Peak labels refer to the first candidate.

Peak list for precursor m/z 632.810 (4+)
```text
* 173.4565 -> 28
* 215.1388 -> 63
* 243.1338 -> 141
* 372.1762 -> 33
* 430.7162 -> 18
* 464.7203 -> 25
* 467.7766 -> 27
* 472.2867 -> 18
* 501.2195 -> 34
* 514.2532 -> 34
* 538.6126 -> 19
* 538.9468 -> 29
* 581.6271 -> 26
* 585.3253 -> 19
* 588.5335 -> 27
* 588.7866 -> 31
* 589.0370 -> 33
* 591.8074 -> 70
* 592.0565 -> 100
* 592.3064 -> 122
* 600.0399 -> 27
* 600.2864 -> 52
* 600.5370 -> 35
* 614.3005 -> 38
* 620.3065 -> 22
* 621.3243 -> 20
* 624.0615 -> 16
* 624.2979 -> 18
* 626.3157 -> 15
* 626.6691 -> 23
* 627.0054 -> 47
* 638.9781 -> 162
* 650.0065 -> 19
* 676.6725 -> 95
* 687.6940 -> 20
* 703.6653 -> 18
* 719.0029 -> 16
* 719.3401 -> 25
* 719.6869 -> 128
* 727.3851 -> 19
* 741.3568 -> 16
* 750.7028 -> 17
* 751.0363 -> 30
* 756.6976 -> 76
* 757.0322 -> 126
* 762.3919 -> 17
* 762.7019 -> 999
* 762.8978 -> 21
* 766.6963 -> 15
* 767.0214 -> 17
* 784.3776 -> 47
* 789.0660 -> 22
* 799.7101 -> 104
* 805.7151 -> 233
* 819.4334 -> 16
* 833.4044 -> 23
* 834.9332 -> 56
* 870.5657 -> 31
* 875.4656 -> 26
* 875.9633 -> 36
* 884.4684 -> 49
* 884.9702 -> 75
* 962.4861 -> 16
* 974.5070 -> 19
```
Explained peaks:
- y8, 974.5070
- y14^3, 538.6126
- y15^3 +E, 581.6271
- y17^3 +GD, 638.9781
- y18^3 +L, 676.6725
- y19^3 +E, 719.6869
- y20^3 +E, 762.7019
- y21^3 +E, 805.7151
- b2 +IE, 243.1338
- b3 +E, 372.1762
- b4 +E, 501.2195
- b5 +L, 614.3005
- b20^3, 766.6963
- b21^3 +V, 799.7101
- y13-18^2, 762.8978
- a2, 215.1388
- y14^3 13C, 538.9468
Call: IEEELGDEARFAGHNFRNPS(fo)VL
Confidence in the match: 80%
Other candidates: another sequence or form, probability 20%
Measured neutral mass: 2527.211 Da

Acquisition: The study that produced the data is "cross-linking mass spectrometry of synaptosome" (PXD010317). Sampled organism(s): Mus musculus. Cross-linking mass spectrometry with the MS-cleavable cross-linker DSSO was used to map protein-protein interactions and complex architecture in synaptosome and microsome fractions from mouse hippocampus and cerebellum. Each preparation was fractionated by strong cation exchange and the later, higher-charged fractions were analysed by LC-MS. Experimental condition: run type: fraction series; strain: C57BL/6; material: hippocampus; extract: synaptosome fraction; treatment: DSSO cross-linking; fraction: SCX fraction 19. Proteins were subjected to digestion with trypsin. How were the spectra acquired? On LTQ Orbitrap Elite, using CID.